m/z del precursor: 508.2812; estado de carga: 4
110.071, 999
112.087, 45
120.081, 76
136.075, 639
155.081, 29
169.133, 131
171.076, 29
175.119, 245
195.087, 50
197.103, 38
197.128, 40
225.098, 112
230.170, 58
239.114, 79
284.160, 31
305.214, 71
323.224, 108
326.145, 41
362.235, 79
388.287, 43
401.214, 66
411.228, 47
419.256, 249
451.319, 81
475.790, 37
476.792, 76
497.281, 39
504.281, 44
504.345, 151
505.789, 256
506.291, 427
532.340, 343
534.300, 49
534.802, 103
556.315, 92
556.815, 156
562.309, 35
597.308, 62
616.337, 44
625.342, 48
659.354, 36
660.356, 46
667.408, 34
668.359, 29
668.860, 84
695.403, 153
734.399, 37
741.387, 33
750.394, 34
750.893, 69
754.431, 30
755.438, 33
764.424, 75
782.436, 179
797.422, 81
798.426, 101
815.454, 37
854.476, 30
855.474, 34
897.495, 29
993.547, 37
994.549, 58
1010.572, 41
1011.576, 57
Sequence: (tmtpro)-GGIYSHTPVSLGRPER
Certainty: firm, 99%
Precursor error: -3.6 ppm
Bond coverage: 9 of 15
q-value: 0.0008
Source protein: Tubulointerstitial nephritis antigen-like (TINAGL1, Q9GZM7)
Taxon: Homo sapiens
Measured neutral mass: 2029.096 Da
Residues the ladder does not order: P8-R13, P14-E15
Peak identities:
110.071, 999 immonium H
112.087, 45 immonium R-NH3
120.081, 76 ?
136.075, 639 immonium Y
155.081, 29 ?
169.133, 131 PV-CO internal
171.076, 29 ?
175.119, 245 y1
195.087, 50 ?
197.103, 38 SH-CO internal
197.128, 40 PV internal
225.098, 112 SH internal
230.170, 58 ?
239.114, 79 HT internal
284.160, 31 PVS internal
305.214, 71 whole tag
323.224, 108 ?
326.145, 41 SHT internal
362.235, 79 b1
388.287, 43 ?
401.214, 66 y3
411.228, 47 ?
419.256, 249 b2
451.319, 81 ?
475.790, 37 ?
476.792, 76 ?
497.281, 39 y9-NH3²⁺
504.281, 44 ?
504.345, 151 a3
505.789, 256 y9²⁺
506.291, 427 ?
532.340, 343 b3
534.300, 49 ?
534.802, 103 ?
556.315, 92 y10²⁺
556.815, 156 ?
562.309, 35 ?
597.308, 62 y5-NH3
616.337, 44 ?
625.342, 48 ?
659.354, 36 y12-H2O²⁺
660.356, 46 ?
667.408, 34 a4
668.359, 29 y12²⁺
668.860, 84 ?
695.403, 153 b4
734.399, 37 ?
741.387, 33 ?
750.394, 34 ?
750.893, 69 ?
754.431, 30 ?
755.438, 33 ?
764.424, 75 b5-H2O
782.436, 179 b5
797.422, 81 y7-NH3
798.426, 101 ?
815.454, 37 b13²⁺
854.476, 30 ?
855.474, 34 b14-NH3²⁺
897.495, 29 ?
993.547, 37 y9-NH3
994.549, 58 ?
1010.572, 41 y9
1011.576, 57 ?

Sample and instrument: Species sampled: Homo sapiens. The digest was prepared with trypsin. Recorded with HCD fragmentation (instrument: Orbitrap Exploris 480).